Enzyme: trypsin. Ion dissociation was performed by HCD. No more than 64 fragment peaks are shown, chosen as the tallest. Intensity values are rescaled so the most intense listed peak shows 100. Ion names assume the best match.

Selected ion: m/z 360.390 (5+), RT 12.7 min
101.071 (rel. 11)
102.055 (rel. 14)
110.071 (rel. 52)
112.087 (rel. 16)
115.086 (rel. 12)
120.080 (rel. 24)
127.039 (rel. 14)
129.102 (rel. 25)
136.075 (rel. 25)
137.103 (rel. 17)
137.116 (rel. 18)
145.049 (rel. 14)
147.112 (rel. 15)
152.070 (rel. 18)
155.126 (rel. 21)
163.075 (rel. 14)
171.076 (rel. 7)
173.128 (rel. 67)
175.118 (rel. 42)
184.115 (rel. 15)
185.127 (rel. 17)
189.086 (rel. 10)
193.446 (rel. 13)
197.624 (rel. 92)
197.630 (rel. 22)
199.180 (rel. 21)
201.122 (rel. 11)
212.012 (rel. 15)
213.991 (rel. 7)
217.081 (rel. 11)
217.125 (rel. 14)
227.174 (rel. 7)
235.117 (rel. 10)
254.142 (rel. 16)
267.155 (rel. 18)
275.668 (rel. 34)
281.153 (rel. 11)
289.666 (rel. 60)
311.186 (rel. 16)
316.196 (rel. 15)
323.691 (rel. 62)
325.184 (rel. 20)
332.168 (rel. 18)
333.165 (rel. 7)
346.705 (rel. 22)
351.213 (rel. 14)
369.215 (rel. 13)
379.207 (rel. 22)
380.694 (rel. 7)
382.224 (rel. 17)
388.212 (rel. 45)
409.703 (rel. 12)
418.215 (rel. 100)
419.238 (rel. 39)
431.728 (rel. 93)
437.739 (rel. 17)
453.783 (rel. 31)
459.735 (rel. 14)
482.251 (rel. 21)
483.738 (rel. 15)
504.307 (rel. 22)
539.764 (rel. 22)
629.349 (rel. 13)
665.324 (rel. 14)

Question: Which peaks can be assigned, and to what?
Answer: imm Q at 101.071 | imm E at 102.055 | imm H at 110.071 | imm R-NH3 at 112.087 | imm F at 120.080 | int. TS-H2O at 171.076 | y1 at 175.118 | int. TS at 189.086 | b4+++ at 193.446 | int. DT at 217.081 | b5+++ at 217.125 | b4-NH3++ at 281.153 | b4++ at 289.666 | y5++ at 323.691 | b5++ at 325.184 | y6-H2O++ at 379.207 | y6++ at 388.212 | b7-NH3++ at 409.703 | b7++ at 418.215 | y3 at 419.238 | y7++ at 431.728 | b8-H2O++ at 459.735 | y8++ at 482.251 | y9++ at 539.764 | y5-NH3 at 629.349

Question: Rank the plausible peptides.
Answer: RRQHAADTSEARPFR
ID confidence: firm, 99%
Next best: none